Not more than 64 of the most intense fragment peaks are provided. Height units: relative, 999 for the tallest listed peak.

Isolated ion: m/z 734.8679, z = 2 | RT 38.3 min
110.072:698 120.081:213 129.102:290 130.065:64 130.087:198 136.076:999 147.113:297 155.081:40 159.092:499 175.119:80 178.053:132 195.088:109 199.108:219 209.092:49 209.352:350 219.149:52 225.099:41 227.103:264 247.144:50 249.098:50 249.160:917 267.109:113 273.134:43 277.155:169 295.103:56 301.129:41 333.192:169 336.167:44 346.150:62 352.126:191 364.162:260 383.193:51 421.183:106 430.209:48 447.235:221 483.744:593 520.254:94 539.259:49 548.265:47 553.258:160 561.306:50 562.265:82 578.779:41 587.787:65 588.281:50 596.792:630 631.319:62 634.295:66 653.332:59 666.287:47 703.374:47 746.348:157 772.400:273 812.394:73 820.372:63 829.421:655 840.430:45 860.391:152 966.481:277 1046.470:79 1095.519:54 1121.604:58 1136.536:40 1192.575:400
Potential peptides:
  YLPEHGPLDNWK (prob. 99%)
Modifications: none | Formula: C69H97N17O19 | Monoisotopic mass: 1467.7147 Da | Precursor error: +4.5 ppm | Matched intensity: 80% | Backbone bonds with an ion: 10 of 11 | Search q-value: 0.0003
Labelled peaks: immonium Y = 136.076, a2+ = 249.160, immonium H = 110.072, y7+ = 829.421, y10++ = 596.792, y8++ = 483.744, immonium W = 159.092, y10+ = 1192.575, y1+ = 147.113, y1-H2O+ = 129.102, y8+ = 966.481, y6+ = 772.400, int. PE = 227.103, int. PEH = 364.162, y3+ = 447.235, int. PE-CO = 199.108, y1-NH3+ = 130.087, b2+ = 277.155, y2+ = 333.192, int. EH = 267.109, int. HG = 195.088, int. PEHG = 421.183, y4+ = 562.265, y7-NH3+ = 812.394, y10-H2O++ = 587.787, int. PEH-H2O = 346.150, int. PEHGPL = 631.319, y11++ = 653.332, y9+ = 1095.519, int. GPLD = 383.193, y10-NH3++ = 588.281, int. EH-H2O = 249.098, int. PE-H2O = 209.092, y9-H2O++ = 539.259, y3-NH3+ = 430.209, y9++ = 548.265, int. NW-CO = 273.134, int. NW = 301.129, b10+ = 1136.536, int. GP = 155.081

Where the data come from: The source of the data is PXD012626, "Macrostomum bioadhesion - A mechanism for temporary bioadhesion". Sample origin: Macrostomum lignano. Conditions of this sample: strain: DV1; material: tail tissue; extract: deglycosylated. Protease: trypsin. Acquisition details: instrument Q Exactive, fragmentation HCD.